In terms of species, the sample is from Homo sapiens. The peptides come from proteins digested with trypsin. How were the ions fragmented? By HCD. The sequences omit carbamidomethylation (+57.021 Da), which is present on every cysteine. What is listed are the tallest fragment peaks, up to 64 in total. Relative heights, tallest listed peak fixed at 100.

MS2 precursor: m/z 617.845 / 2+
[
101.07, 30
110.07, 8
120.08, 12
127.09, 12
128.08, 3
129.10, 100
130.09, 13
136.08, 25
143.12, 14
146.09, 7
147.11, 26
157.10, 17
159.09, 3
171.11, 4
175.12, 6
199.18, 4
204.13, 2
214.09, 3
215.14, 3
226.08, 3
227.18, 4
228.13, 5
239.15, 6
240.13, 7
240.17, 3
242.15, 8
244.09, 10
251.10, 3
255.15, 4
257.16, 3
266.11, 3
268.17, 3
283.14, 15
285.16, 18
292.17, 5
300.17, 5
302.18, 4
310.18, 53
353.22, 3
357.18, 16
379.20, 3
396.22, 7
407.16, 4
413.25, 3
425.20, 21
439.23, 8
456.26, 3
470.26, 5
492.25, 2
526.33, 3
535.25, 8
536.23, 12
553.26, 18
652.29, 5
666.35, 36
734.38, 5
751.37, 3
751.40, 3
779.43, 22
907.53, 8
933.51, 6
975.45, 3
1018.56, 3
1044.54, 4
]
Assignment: (+43.01)-GVQKILQDYK (95%)
Calculated mass: 1233.6717 Da; Explained intensity: 63%; Species: Homo sapiens; Precursor neutral mass: 1233.675 Da; Order taken from the database: G1-Q3
Peaks accounted for: 147.11: y1, 310.18: y2, 425.20: y3, 553.26: y4, 666.35: y5, 779.43: y6, 907.53: y7, 456.26: b4, 129.10: y1-H2O, 130.09: y1-NH3, 292.17: y2-H2O, 535.25: y4-H2O, 536.23: y4-NH3, 1018.56: y8-NH3, 439.23: b4-NH3, 300.17: a3, 357.18: int. LQD, 407.16: int. QDY, 470.26: int. ILQD, 101.07: immonium Q, 136.08: immonium Y